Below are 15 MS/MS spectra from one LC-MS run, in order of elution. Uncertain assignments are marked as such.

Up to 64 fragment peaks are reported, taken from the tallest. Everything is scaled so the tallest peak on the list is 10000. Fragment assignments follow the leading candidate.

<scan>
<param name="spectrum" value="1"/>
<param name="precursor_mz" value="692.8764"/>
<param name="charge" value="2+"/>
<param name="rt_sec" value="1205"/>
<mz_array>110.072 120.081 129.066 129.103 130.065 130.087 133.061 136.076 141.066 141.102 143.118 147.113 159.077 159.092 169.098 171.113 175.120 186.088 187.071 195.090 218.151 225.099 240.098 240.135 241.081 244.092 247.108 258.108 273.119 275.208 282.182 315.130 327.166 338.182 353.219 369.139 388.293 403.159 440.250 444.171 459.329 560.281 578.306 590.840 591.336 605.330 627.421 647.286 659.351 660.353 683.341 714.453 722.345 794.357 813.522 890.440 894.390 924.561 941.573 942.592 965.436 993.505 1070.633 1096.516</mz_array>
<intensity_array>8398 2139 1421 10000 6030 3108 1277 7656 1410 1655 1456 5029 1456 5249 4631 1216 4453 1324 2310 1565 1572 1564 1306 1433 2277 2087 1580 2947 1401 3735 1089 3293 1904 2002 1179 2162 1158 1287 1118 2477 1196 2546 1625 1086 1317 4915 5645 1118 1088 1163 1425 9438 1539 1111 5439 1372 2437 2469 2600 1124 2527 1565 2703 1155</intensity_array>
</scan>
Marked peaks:
- y1-H2O, 129.10
- y1-NH3, 130.09
- y1, 147.11
- a2, 159.08
- b2, 187.07
- int. PAA, 240.14
- y2, 275.21
- b3, 315.13
- int. SPAA, 327.17
- int. PAAI, 353.22
- y3, 388.29
- b4, 444.17
- y4, 459.33
- y11-H2O++, 590.84
- y11-NH3++, 591.34
- y6, 627.42
- y7, 714.45
- y8, 813.52
- y9-NH3, 924.56
- y9, 941.57
- y10, 1070.63
Candidate sequences:
#1 ADQEQVSPAAIKK	99%
Elemental formula: C59H101N17O21
Share of listed intensity explained: 41%
Protein: Pyrroline-5-carboxylate reductase 1, mitochondrial (PYCR1, P32322)
Protein's organism: Homo sapiens

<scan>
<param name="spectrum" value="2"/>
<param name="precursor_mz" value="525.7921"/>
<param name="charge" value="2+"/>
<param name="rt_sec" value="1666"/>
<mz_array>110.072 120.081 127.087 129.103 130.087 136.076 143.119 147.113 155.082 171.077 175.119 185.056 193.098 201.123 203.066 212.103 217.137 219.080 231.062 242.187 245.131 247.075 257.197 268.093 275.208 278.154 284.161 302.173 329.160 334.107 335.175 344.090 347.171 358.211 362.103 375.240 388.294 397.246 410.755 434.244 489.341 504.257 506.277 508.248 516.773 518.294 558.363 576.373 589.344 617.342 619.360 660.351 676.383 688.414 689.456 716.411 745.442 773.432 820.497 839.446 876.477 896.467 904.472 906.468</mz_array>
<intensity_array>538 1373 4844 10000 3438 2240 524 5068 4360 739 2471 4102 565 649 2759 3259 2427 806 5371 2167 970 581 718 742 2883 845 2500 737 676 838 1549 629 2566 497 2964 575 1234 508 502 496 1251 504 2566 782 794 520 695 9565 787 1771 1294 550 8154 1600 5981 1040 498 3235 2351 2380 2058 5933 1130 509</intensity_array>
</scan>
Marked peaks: no assignments
Candidate sequences: unidentified

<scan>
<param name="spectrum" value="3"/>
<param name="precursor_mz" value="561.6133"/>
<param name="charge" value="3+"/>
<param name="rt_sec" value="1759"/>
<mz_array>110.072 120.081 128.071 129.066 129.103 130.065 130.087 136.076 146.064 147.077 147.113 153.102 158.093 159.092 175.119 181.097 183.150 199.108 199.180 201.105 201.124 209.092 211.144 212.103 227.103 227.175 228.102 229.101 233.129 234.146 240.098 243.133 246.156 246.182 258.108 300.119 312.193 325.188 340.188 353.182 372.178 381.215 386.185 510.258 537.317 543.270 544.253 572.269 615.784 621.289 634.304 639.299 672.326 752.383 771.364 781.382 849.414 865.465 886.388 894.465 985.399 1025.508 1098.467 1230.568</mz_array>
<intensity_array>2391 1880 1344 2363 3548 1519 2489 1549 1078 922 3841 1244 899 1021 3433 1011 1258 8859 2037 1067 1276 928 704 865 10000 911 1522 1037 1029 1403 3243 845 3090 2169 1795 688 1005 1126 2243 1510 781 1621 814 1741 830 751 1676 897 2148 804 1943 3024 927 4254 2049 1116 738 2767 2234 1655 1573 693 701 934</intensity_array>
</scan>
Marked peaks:
- Imm-H, 110.07
- a1, 128.07
- y1-H2O, 129.10
- y1-NH3, 130.09
- y1, 147.11
- a2, 199.11
- int. LL-CO, 199.18
- int. LS, 201.12
- b2-H2O, 209.09
- b2, 227.10
- int. LL, 227.18
- y2, 246.18
- a3, 312.19
- b3, 340.19
- y7++, 386.19
- y11++, 572.27
- y12++, 615.78
- y6, 634.30
- y13++, 672.33
- y7, 771.36
- y8, 886.39
- b9-H2O, 894.47
- y12, 1230.57
Candidate sequences:
#1 (+26)-EALLSSAVDHGSDEVK	90%
Share of listed intensity explained: 48%
Protein: T-complex protein 1 subunit beta (CCT2, P78371)
Protein's organism: Homo sapiens

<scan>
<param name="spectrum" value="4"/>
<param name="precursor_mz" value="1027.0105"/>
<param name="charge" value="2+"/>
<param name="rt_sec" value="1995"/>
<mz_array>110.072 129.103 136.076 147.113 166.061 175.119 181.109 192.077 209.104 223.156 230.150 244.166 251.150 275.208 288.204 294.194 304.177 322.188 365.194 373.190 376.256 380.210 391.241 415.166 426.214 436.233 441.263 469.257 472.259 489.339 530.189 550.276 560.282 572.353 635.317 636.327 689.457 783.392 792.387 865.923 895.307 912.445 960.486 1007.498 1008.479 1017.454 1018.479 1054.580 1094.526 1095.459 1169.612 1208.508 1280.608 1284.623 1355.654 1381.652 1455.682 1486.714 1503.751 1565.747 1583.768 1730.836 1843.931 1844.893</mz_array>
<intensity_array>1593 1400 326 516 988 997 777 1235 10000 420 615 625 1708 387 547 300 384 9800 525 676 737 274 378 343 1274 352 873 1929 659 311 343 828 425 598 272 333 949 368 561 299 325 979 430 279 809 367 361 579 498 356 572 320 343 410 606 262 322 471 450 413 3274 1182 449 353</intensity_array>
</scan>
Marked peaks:
- Imm-H, 110.07
- y1-H2O, 129.10
- Imm-Y, 136.08
- y1, 147.11
- a2, 181.11
- b2, 209.10
- int. HI-CO, 223.16
- int. TK, 230.15
- int. HI, 251.15
- y2, 275.21
- a3, 294.19
- b3-H2O, 304.18
- b3, 322.19
- y3, 376.26
- int. PMAD, 415.17
- a4, 441.26
- b4, 469.26
- y4, 489.34
- int. PMADD, 530.19
- y6, 689.46
- y14++, 792.39
- y15++, 865.92
- y9, 1054.58
- y10, 1169.61
- y11, 1284.62
- y13, 1486.71
- y14-H2O, 1565.75
- y14, 1583.77
- y15, 1730.84
- y16, 1843.93
Candidate sequences:
#1 AHIFPMADDYSDSLITKK as its M+1 isotope	99%
Elemental formula: C92H142N22O29S
Share of listed intensity explained: 69%
Protein: 5-aminolevulinate synthase, non-specific, mitochondrial (ALAS1, P13196)
Protein's organism: Homo sapiens

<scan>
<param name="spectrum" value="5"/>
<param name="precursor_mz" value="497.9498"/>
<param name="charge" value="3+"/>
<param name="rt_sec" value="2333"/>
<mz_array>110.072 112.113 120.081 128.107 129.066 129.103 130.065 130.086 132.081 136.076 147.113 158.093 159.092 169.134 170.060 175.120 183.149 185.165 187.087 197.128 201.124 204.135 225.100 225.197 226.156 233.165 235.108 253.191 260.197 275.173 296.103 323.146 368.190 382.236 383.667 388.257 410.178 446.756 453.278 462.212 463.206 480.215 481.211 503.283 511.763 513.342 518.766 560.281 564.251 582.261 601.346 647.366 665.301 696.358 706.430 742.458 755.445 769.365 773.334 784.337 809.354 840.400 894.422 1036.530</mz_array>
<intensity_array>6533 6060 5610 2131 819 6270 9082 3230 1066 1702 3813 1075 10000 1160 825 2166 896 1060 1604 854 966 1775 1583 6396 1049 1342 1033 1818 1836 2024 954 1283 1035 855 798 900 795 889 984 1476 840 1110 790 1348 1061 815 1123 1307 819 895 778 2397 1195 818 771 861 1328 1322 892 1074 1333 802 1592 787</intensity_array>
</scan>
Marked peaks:
- Imm-H, 110.07
- a1, 112.11
- Imm-F, 120.08
- y1-H2O, 129.10
- y1-NH3, 130.09
- y1, 147.11
- a2, 225.20
- b2, 253.19
- y2, 260.20
- b3, 382.24
- y8++, 446.76
- b4, 453.28
- y5, 513.34
- b9++, 518.77
- y7, 755.45
- b9, 1036.53
Candidate sequences:
#1 (+26)-LLEAFHNQGPVIK	85%
Share of listed intensity explained: 40%
Protein: Small ribosomal subunit protein uS7m (MRPS7, Q9Y2R9)
Protein's organism: Homo sapiens

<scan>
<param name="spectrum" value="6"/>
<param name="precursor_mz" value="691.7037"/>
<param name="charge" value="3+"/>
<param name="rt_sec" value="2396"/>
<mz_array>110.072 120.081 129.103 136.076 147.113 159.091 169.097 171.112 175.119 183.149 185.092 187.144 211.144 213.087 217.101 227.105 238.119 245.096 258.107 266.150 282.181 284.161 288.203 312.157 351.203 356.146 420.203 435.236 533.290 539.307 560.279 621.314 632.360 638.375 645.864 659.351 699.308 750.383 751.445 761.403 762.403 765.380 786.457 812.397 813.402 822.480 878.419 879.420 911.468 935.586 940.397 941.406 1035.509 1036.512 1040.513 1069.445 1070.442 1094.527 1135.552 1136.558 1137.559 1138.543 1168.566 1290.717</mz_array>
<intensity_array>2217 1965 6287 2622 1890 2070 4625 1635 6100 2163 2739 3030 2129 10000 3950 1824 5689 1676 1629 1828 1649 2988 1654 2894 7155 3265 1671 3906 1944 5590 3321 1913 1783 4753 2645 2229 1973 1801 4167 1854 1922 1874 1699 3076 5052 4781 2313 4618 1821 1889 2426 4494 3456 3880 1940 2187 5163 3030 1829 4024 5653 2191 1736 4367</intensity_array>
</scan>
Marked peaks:
- Imm-H, 110.07
- y1, 175.12
- int. PIA, 282.18
- y2, 288.20
- int. PEE, 356.15
- y4, 539.31
- y5, 638.38
- y11++, 645.86
- y6, 751.45
- b7-H2O, 765.38
- y14++, 786.46
- y8, 935.59
- b10, 1138.54
- y11, 1290.72
Candidate sequences:
#1 (ac)-EDKSPIAPEELALVHNLR	70%

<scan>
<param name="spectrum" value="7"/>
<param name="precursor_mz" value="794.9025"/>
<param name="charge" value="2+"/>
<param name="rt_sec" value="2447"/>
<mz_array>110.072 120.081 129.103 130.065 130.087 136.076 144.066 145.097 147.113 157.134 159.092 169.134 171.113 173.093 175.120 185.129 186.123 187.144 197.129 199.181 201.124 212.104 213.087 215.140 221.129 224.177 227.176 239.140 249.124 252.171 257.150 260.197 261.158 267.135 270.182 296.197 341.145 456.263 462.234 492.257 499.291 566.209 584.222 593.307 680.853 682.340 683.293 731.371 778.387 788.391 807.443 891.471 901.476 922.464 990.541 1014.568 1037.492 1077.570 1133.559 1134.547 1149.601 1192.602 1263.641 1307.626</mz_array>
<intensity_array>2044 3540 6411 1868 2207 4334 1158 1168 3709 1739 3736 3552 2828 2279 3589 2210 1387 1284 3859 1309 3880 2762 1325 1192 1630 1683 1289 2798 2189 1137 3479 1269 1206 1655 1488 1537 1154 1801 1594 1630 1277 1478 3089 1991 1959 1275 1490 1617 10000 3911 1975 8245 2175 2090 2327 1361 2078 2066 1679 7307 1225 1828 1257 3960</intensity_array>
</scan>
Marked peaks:
- Imm-F, 120.08
- y1-H2O, 129.10
- y1-NH3, 130.09
- y1, 147.11
- a2, 201.12
- y2, 260.20
- y11++, 680.85
- y9, 1149.60
- y10, 1263.64
Candidate sequences:
#1 DIPNEN(deam)ELQFQIK	40%
#2 DIPNENELQFQ(deam)IK	10%
#3 DIPNENELQ(deam)FQIK	10%
Same sequence; the site is what is uncertain.

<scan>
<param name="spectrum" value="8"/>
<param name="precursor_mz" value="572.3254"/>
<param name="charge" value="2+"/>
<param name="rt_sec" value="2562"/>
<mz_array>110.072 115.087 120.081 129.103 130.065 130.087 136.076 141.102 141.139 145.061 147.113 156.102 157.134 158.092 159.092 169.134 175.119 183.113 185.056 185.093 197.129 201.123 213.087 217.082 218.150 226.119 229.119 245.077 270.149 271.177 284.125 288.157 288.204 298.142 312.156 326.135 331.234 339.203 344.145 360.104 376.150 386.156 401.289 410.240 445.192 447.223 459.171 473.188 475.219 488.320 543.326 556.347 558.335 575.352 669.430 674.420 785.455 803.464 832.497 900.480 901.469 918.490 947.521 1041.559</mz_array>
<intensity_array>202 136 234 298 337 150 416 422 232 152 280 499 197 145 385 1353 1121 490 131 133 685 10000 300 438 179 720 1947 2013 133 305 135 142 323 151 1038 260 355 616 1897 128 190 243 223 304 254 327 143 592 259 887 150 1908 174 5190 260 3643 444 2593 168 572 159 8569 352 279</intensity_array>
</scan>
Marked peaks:
- y1-H2O, 129.10
- y1-NH3, 130.09
- Imm-Y, 136.08
- y1, 147.11
- a2, 169.13
- b2, 197.13
- y2-NH3, 201.12
- y2, 218.15
- b3, 312.16
- y3, 331.23
- int. IPQ, 339.20
- int. PQLA, 410.24
- a4, 447.22
- b4, 475.22
- y5, 556.35
- y6, 669.43
- y7, 832.50
- y8, 947.52
Candidate sequences:
#1 (+26)-VADYIPQLAK	90%
Share of listed intensity explained: 33%
Protein: Glutaminase kidney isoform, mitochondrial (GLS, O94925)
Protein's organism: Homo sapiens

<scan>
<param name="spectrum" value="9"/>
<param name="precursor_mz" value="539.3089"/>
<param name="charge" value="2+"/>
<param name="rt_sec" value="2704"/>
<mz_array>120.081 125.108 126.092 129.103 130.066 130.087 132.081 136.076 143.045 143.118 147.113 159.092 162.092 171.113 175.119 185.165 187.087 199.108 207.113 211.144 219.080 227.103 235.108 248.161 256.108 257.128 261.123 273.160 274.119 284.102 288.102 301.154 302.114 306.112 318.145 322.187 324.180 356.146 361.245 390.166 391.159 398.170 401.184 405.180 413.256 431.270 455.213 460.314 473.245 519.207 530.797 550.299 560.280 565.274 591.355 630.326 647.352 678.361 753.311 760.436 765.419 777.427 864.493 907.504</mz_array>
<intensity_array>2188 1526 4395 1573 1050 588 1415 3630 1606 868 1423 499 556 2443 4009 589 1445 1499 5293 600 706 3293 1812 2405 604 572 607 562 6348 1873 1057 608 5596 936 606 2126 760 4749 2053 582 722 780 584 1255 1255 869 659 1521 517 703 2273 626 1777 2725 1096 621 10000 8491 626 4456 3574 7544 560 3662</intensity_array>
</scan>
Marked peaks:
- Imm-F, 120.08
- a1, 143.12
- b1, 171.11
- y1, 175.12
- b2-NH3, 301.15
- y5++, 324.18
- b3-H2O, 413.26
- b3, 431.27
- prec-NH3++, 530.80
- y4, 550.30
- y5-NH3, 630.33
- y5, 647.35
- y6, 760.44
- y7, 907.50
Candidate sequences:
#1 (ac)-KFLPLFDR	90%
Elemental formula: C53H80N12O12
Share of listed intensity explained: 26%
Protein: 10 kDa heat shock protein, mitochondrial (HSPE1, P61604)
Protein's organism: Homo sapiens

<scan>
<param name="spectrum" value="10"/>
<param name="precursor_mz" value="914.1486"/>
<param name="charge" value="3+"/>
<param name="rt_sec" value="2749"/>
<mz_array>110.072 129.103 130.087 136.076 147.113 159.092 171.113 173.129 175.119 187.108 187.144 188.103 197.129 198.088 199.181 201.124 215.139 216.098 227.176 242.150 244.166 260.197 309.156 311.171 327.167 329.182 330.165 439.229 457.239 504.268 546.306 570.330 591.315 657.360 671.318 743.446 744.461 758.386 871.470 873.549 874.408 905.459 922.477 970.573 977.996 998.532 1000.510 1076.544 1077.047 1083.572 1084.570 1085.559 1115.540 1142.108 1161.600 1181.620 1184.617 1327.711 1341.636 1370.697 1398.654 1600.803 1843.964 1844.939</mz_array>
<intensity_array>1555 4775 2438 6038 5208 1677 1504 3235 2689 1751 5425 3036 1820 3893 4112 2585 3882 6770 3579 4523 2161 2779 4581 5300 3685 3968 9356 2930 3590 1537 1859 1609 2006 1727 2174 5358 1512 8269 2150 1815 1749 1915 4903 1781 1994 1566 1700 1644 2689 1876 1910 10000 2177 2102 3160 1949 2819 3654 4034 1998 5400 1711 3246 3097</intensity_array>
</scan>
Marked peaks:
- y1-H2O, 129.10
- y1-NH3, 130.09
- y1, 147.11
- Imm-W, 159.09
- a2, 188.10
- b2-H2O, 198.09
- b2, 216.10
- y2, 260.20
- int. PTQ-H2O, 309.16
- b3-H2O, 311.17
- int. PTQ, 327.17
- b3, 329.18
- b4-H2O, 439.23
- b4, 457.24
- y4, 504.27
- b5, 570.33
- y7, 873.55
- y15++, 922.48
- y16-NH3++, 978.00
- y18-H2O++, 1076.54
- y18-NH3++, 1077.05
- y18++, 1085.56
- y19++, 1142.11
- y15, 1843.96
Candidate sequences:
#1 NTIQLPTQPLNSEEWDKLKEDLK as its M+1 isotope	90%
Elemental formula: C121H195N31O41
Share of listed intensity explained: 41%
Protein: Mitochondrial ribonuclease P catalytic subunit (PRORP, O15091)
Protein's organism: Homo sapiens

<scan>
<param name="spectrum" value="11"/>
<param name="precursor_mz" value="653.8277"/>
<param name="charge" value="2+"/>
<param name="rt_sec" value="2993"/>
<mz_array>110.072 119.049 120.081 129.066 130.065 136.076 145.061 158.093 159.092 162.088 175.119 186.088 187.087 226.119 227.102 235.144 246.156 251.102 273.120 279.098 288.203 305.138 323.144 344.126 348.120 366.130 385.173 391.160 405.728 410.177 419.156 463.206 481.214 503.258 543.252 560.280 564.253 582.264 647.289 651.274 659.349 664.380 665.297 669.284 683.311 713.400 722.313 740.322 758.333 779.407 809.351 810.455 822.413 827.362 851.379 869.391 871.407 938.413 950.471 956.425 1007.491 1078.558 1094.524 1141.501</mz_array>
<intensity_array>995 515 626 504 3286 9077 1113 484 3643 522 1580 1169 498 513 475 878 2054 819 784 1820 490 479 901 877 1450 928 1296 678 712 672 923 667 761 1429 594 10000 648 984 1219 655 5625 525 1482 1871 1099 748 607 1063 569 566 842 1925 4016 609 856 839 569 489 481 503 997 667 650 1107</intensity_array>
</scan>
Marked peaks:
- Imm-Y, 136.08
- y1-NH3, 158.09
- y1, 175.12
- y2, 288.20
- b3, 344.13
- y5, 664.38
- y6, 779.41
- y9, 1078.56
Candidate sequences:
#1 (+26)-MADALDNYVIR	70%

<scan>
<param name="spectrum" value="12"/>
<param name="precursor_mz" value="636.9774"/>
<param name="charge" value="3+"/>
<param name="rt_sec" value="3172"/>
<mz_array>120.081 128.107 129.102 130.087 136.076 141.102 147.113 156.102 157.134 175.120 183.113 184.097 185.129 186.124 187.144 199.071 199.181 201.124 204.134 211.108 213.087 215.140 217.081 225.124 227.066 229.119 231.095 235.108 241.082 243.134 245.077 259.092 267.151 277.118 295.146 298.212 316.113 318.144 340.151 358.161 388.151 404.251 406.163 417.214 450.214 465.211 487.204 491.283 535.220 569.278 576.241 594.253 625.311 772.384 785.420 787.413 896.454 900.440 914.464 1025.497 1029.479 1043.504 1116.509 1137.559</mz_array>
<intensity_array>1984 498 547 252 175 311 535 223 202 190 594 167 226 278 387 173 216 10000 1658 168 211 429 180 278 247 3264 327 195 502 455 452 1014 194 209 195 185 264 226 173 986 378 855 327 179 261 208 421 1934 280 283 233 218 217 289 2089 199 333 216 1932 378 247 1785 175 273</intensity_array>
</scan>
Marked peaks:
- Imm-F, 120.08
- y1-H2O, 129.10
- y1-NH3, 130.09
- Imm-Y, 136.08
- y1, 147.11
- a2, 217.08
- b2-H2O, 227.07
- b2, 245.08
- b3, 316.11
- y4, 569.28
- b7, 772.38
- y9, 1137.56
Candidate sequences:
#1 (ac)-SDALETLGFLNHYQMK	40%

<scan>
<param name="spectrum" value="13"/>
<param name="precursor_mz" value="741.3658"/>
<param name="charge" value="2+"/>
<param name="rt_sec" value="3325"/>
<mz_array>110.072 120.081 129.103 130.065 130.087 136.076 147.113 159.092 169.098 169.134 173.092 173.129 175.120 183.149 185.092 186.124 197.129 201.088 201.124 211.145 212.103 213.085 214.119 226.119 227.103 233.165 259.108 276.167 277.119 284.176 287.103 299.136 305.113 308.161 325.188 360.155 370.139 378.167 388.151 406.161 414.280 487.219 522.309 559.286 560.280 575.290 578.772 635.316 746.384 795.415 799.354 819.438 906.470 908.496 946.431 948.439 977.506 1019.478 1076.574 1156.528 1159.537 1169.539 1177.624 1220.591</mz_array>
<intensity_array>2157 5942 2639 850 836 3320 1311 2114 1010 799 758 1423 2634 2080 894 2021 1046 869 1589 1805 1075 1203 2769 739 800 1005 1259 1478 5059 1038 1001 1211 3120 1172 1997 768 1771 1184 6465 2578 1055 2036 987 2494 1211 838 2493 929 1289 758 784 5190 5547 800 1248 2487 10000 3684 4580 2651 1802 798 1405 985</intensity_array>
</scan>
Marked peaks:
- Imm-F, 120.08
- int. PA, 169.10
- int. AE-CO, 173.09
- int. TV-CO, 173.13
- y1, 175.12
- int. SP, 185.09
- int. AE, 201.09
- int. TV, 201.12
- y2, 276.17
- a2, 277.12
- b2-H2O, 287.10
- b2, 305.11
- a3, 378.17
- b3-H2O, 388.15
- b3, 406.16
- b4-H2O, 487.22
- y4, 522.31
- y7, 819.44
- y8, 906.47
- y9, 977.51
- y10, 1076.57
- y11, 1177.62
Candidate sequences:
#1 (ac)-DFTVASPAEFVTR	70%

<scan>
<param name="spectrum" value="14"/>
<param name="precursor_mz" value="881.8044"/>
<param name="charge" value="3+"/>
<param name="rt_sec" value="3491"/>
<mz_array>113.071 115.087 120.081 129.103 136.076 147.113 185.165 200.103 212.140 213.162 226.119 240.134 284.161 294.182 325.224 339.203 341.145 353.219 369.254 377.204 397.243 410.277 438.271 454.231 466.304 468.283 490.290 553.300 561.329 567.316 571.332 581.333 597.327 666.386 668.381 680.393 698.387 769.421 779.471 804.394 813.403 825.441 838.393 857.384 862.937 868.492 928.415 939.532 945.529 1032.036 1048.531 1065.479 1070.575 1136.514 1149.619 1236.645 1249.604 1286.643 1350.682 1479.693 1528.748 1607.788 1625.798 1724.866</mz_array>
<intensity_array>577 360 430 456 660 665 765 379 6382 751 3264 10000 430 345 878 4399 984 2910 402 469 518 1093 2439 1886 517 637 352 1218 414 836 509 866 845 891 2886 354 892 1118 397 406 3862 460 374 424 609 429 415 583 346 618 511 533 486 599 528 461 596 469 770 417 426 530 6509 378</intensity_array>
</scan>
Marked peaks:
- a1, 113.07
- y1-H2O, 129.10
- y1, 147.11
- int. VL-CO, 185.17
- a2, 212.14
- int. VL, 213.16
- int. PQ, 226.12
- b2, 240.13
- a3, 325.22
- int. PQL, 339.20
- int. DPQ, 341.15
- b3, 353.22
- y3, 377.20
- int. PQLV, 438.27
- int. LDPQ, 454.23
- b4, 466.30
- y4, 490.29
- y5, 561.33
- b5, 581.33
- y6, 698.39
- y7, 769.42
- y17-H2O++, 804.39
- y17++, 813.40
- y18++, 862.94
- y8, 868.49
- y9, 939.53
- y21++, 1032.04
- y10, 1070.58
- y12, 1286.64
- y16, 1528.75
- y17-H2O, 1607.79
- y17, 1625.80
- y18, 1724.87
Candidate sequences:
#1 (+26)-NVLLDPQLVPGGGASEMAVAHALTEK	85%
Share of listed intensity explained: 74%
Protein: T-complex protein 1 subunit gamma (CCT3, P49368)
Protein's organism: Homo sapiens

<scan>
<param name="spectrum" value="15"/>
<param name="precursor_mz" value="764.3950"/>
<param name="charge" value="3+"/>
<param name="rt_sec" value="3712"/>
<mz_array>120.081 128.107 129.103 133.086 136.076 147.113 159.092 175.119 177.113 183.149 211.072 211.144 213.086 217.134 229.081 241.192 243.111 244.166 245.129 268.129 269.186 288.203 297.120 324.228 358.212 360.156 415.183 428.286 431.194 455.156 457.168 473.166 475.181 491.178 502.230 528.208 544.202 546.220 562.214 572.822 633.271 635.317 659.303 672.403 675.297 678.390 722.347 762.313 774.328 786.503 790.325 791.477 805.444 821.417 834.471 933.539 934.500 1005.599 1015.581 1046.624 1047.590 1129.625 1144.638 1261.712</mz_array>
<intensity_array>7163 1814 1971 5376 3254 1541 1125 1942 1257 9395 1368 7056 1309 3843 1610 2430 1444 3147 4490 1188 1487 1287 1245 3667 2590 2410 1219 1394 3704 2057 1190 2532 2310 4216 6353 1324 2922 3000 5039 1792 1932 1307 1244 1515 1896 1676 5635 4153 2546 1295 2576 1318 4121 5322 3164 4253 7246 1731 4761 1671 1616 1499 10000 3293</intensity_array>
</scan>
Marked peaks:
- Imm-F, 120.08
- y1-H2O, 129.10
- Imm-Y, 136.08
- y1, 147.11
- b2-H2O, 211.07
- b2, 229.08
- y2, 244.17
- int. IPI, 324.23
- y3, 358.21
- int. DPF, 360.16
- int. DALD, 415.18
- b4-H2O, 473.17
- b4, 491.18
- b5-H2O, 544.20
- b5, 562.21
- y10++, 572.82
- y5, 635.32
- b6, 675.30
- y6, 722.35
- b7, 790.33
- y7, 821.42
- y8, 934.50
- y9, 1047.59
- y10, 1144.64
Candidate sequences:
#1 (ac)-EGFDALDPFIPILVSNYNPK	85%
Elemental formula: C108H159N23O32
Share of listed intensity explained: 43%
Protein: Small ribosomal subunit protein mS29 (DAP3, P51398)
Protein's organism: Homo sapiens

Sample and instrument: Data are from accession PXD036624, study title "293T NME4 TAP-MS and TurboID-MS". The biological source of the sample is Homo sapiens. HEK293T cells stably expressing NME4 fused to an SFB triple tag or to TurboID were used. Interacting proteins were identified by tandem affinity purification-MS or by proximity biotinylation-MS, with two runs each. Experimental condition: strain: HEK293T; material: cells; treatment: bait: NME4. Enzymatic digestion was performed using trypsin. The spectra come from Q Exactive HF, and fragmentation was by HCD.